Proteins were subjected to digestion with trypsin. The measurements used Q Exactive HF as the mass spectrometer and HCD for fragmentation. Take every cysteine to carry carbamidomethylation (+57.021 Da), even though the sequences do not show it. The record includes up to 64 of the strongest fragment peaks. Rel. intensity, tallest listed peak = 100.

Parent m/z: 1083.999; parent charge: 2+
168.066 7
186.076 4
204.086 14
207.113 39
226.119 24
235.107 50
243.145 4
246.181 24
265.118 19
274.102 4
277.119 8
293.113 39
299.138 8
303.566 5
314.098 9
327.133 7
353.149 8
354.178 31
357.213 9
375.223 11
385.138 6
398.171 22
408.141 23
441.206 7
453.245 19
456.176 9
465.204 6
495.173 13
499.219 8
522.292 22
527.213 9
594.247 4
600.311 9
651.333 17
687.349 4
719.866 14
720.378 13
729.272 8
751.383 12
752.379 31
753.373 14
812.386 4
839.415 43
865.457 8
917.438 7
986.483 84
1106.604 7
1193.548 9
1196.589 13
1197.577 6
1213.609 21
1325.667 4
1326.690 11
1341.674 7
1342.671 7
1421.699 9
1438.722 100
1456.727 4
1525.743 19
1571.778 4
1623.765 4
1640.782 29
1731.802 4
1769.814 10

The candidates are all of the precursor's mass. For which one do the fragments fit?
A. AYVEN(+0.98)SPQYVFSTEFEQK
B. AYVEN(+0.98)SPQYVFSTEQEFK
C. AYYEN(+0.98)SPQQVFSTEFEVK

C fits best. Tally of matched b and y ions: 1 for A, 1 for B and 18 for C.

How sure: 99%
Annotated peaks: a2 at 207.113; int. PQ at 226.119; b2 at 235.107; y2 at 246.181; int. YE-CO at 265.118; int. EF at 277.119; int. YE at 293.113; int. YY-CO at 299.138; int. YY at 327.133; int. PQQ at 354.178; y3-H2O at 357.213; y3 at 375.223; b3 at 398.171; int. YEN(+0.98) at 408.141; int. SPQQ at 441.206; int. PQQV at 453.245; int. YYE at 456.176; int. YEN(+0.98)S at 495.173; a4 at 499.219; y4 at 522.292; b4 at 527.213; int. PQQVF at 600.311; y5 at 651.333; int. PQQVFS at 687.349; y12++ at 719.866; b6 at 729.272; y6 at 752.379; y14-NH3++ at 812.386; y7 at 839.415; y8 at 986.483; y10-NH3 at 1196.589; y10 at 1213.609; y11 at 1341.674; y11 13C at 1342.671; y12-NH3 at 1421.699; y12 at 1438.722; y13 at 1525.743; y14-NH3 at 1623.765; y14 at 1640.782; y15 at 1769.814